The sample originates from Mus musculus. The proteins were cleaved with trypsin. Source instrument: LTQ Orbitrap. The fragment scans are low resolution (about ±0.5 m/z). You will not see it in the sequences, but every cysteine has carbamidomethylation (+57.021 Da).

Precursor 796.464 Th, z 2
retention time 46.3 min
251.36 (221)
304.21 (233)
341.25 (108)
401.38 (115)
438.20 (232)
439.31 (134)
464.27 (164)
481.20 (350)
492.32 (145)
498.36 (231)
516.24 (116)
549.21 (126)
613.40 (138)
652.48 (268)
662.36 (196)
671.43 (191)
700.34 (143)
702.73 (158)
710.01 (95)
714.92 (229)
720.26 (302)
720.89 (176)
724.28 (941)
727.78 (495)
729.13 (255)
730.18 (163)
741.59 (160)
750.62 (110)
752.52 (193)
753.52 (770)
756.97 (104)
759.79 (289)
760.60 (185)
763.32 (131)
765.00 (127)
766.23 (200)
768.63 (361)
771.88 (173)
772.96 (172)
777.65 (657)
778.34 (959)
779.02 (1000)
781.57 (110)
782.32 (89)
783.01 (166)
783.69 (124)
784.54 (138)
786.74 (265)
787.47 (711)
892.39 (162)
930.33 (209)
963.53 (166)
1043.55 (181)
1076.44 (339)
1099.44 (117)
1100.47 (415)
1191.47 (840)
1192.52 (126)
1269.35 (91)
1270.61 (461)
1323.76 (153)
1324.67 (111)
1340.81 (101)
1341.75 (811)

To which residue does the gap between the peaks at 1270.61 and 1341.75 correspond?
The residue matching the gap of 71.14 is alanine (A), residue mass 71.04.

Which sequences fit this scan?
HLAGLGLTEAIDK[+6.0201]NK[+6.0201]
How sure: 0.99

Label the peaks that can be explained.
516.24 y4, 549.21 b6, 662.36 b7 or y13-H2O++, 671.43 y13++, 700.34 y6, 720.26 b14++, 727.78 y14++, 763.32 b8, 787.47 precursor-H2O++, 892.39 b9, 930.33 y8, 963.53 b10, 1043.55 y9, 1076.44 b11, 1100.47 y10, 1191.47 b12, 1192.52 b12 isotope, 1270.61 y12, 1341.75 y13

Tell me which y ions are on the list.
y4, y6, y8, y9, y10, y12, y13 and y14.

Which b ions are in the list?
b6, b8, b9, b10, b11, b12 and b14.

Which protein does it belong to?
Serpin H1 (Serpinh1, P19324), residues 319 to 333.

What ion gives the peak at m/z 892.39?
mz=892.39; ion=b9; description=the first 9 residues (HLAGLGLTE), charge 1+